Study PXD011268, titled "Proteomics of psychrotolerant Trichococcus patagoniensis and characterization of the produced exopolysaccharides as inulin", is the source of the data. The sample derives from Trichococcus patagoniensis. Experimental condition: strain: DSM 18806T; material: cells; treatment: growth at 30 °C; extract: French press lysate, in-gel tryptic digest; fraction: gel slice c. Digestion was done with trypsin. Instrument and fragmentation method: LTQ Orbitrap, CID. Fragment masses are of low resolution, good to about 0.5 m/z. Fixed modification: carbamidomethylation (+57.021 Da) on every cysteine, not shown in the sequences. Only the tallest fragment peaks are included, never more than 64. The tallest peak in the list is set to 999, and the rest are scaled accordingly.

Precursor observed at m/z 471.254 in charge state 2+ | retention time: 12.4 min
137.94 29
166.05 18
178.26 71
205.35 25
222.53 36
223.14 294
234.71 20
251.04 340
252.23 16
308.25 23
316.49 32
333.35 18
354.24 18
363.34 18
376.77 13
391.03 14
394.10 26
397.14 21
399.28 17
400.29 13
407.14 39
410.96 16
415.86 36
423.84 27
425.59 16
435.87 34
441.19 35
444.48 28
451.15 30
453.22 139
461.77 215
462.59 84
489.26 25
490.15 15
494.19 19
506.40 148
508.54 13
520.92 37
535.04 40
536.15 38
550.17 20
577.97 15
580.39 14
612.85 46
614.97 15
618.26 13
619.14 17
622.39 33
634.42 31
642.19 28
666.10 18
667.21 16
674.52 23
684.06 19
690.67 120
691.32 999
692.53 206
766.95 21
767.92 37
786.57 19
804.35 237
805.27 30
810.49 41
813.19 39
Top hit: HIGQVMTR
P(correct): 99%
PTMs: none
Molecular formula: C39H68N14O11S
Intensity explained: 47%
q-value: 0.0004
Protein: Transcriptional regulatory protein WalR (C8U37_11756, A0A2T5IF72)
Residues: 172-179
Order not shown by the fragments: G3-V5, M6-R8
Matched peaks: a2 223.14; b2 251.04; y3 407.14; y4-NH3 489.26; y6 691.32; y7 804.35; y7 M+1 805.27